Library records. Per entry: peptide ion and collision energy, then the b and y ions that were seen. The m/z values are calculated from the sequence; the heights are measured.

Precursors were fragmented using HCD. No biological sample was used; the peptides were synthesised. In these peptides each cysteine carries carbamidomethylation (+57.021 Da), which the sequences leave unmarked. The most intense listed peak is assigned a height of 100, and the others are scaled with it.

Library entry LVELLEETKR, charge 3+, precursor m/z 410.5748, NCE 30
175.1190 41 y_1
213.1598 23 b_2
331.6770 12 y_5^2
388.2191 57 y_6^2
404.2616 19 y_3
444.7611 25 y_7^2
509.2824 49 y_8^2
533.3042 54 y_4
558.8166 20 y_9^2
662.3468 100 y_5
775.4308 76 y_6
888.5149 30 y_7

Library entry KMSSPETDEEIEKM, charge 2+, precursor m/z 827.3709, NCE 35
150.0583 6 y_1
260.1427 28 b_2
278.1533 100 y_2
347.1747 20 b_3
407.1959 27 y_3
434.2068 22 b_4
520.2800 15 y_4
610.7712 4 y_10^2
649.3225 10 y_5
660.3021 14 b_6
761.3498 12 b_7
778.3651 14 y_6
876.3768 30 b_8
893.3921 8 y_7
994.4398 10 y_8
1005.4194 26 b_9
1134.4619 65 b_10
1220.5352 29 y_10
1247.5460 19 b_11
1307.5671 6 y_11
1376.5886 15 b_12
1394.5991 15 y_12

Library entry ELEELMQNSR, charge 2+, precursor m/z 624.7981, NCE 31
175.1190 26 y_1
243.1339 26 b_2
262.1510 13 y_2
372.1765 18 b_3
376.1939 31 y_3
501.2191 4 b_4
504.2525 51 y_4
635.2930 100 y_5
748.3770 70 y_6
877.4196 58 y_7
1006.4622 75 y_8

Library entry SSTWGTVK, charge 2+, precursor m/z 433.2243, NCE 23
147.1128 18 y_1
175.0713 41 b_2
246.1812 2 y_2
276.1190 2 b_3
295.6685 2 y_5^2
346.1923 50 y_6^2
389.7083 8 y_7^2
404.2504 27 y_4
590.3297 62 y_5
691.3774 100 y_6
778.4094 14 y_7

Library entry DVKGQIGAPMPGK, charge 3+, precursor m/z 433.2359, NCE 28
147.1128 8 y_1
204.1343 6 y_2
215.1026 4 b_2
264.6425 3 b_5^2
265.1438 49 y_5^2
300.6623 2 y_6^2
301.1870 100 y_3
321.1845 4 b_6^2
343.1976 1 b_3
349.6952 9 b_7^2
385.2138 1 b_8^2
400.2191 2 b_4
432.2275 9 y_4
528.2776 46 b_5
529.2803 68 y_5
542.3026 7 y_11^2
600.3174 10 y_6
641.3617 4 b_6
657.3389 25 y_7
698.3832 21 b_7
769.4203 7 b_8
770.4229 3 y_8

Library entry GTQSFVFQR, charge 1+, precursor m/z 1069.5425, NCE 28
175.1190 100 y_1
303.1775 11 y_2
374.1670 14 b_4
450.2459 19 y_3
521.2354 29 b_5
549.3143 11 y_4
620.3038 51 b_6
696.3828 18 y_5
767.3723 20 b_7
783.4148 16 y_6
895.4308 13 b_8
911.4734 9 y_7

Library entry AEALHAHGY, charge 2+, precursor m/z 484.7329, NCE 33
182.0812 15 y_1
201.0870 100 b_2
239.1026 22 y_2
272.1241 46 b_3
292.6324 22 y_5^2
349.1745 15 y_6^2
365.6852 7 b_7^2
376.1616 68 y_3
384.6930 28 y_7^2
394.1959 5 b_8^2
447.1987 31 y_4
449.2143 12 y_8^2
522.2671 11 b_5
584.2576 50 y_5
593.3042 12 b_6
697.3416 24 y_6
730.3631 5 b_7
768.3787 50 y_7
787.3846 2 b_8
897.4213 7 y_8

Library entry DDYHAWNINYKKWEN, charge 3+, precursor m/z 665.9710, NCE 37
133.0608 39 y_1
231.0612 21 b_2
394.6536 6 b_6^2
434.2216 6 y_6^2
448.1827 7 y_3
451.6750 7 b_7^2
491.2431 8 y_7^2
531.1834 72 b_4
576.2776 43 y_4
602.2205 100 b_5
704.3726 33 y_5
733.3647 8 y_11^2
788.2998 35 b_6
867.4359 19 y_6
902.3428 68 b_7
981.4789 10 y_7
1015.4268 15 b_8
1129.4697 8 b_9

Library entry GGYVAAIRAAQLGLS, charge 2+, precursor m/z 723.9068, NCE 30
106.0499 4 y_1
115.0502 2 b_2
219.1339 35 y_2
276.1554 10 y_3
278.1135 100 b_3
377.1819 33 b_4
389.2395 22 y_4
394.7243 1 b_8^2
430.2429 3 b_9^2
448.2191 26 b_5
465.7614 6 b_10^2
517.2980 9 y_5
519.2562 25 b_6
529.7907 24 b_11^2
586.3328 14 b_12^2
588.3351 2 y_6
614.8435 19 b_13^2
632.3402 6 b_7
671.3855 2 b_14^2
788.4413 21 b_8
815.4734 34 y_8
859.4785 13 b_9
928.5574 32 y_9
930.5156 45 b_10
999.5945 49 y_10
1058.5741 74 b_11
1070.6317 79 y_11
1169.7001 10 y_12
1171.6582 36 b_12
1228.6797 88 b_13

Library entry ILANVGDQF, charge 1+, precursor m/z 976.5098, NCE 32
166.0863 3 y_1
227.1754 100 b_2
294.1448 25 y_2
298.2125 48 b_3
409.1718 3 y_3
412.2554 71 b_4
511.3239 41 b_5
565.2617 21 y_5
568.3453 3 b_6
679.3046 4 y_6
683.3723 10 b_7
750.3417 2 y_7
811.4308 3 b_8

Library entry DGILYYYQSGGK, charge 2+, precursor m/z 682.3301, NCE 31
147.1128 17 y_1
173.0557 7 b_2
204.1343 6 y_2
261.1557 14 y_3
286.1397 100 b_3
348.1878 31 y_4
399.2238 18 b_4
476.2463 16 y_5
562.2871 5 b_5
639.3097 44 y_6
802.3730 78 y_7
965.4363 85 y_8
1078.5204 54 y_9

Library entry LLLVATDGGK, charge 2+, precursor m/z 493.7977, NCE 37
147.1128 29 y_1
204.1343 13 y_2
227.1754 100 b_2
261.1557 55 y_3
340.2595 9 b_3
376.1827 27 y_4
477.2303 44 y_5
548.2675 98 y_6
647.3359 66 y_7
760.4199 64 y_8
873.5040 12 y_9